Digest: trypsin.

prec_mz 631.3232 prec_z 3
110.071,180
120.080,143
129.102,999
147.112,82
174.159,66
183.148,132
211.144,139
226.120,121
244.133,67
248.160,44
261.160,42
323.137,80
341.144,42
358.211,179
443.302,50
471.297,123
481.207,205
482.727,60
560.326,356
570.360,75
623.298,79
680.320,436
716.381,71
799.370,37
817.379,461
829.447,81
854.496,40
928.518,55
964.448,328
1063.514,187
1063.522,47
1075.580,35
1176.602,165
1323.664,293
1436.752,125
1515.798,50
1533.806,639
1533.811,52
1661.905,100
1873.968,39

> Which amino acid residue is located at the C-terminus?
K = lysine.

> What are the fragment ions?
y1+ +K 147.112
y2+ +T 248.160
y7+ 623.298
y8+ +G 680.320
y9+ +H 817.379
y10+ +F 964.448
y10++ 482.727
y11+ +V 1063.514
y12+ +L 1176.602
y13+ +F 1323.664
y14+ +L 1436.752
y15+ +P 1533.806
y16+ +K 1661.905
b7+ 829.447
b8+ +V 928.518
b9+ +F 1075.580
y1-H2O+ 129.102
y9-H2O+ 799.370
y15-H2O+ 1515.798
b3-H2O+ 341.144
PL-CO internal 183.148
PL internal 211.144
LF internal 261.160
PLF internal 358.211
PLFL internal 471.297
immonium H 110.071
immonium F 120.080

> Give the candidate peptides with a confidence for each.
DDKPLFLVFHGGSGSSTK - 99%

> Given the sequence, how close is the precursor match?
Theory gives m/z 631.3231; the error is then +0.1 ppm.

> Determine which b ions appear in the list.
b7, b8 and b9.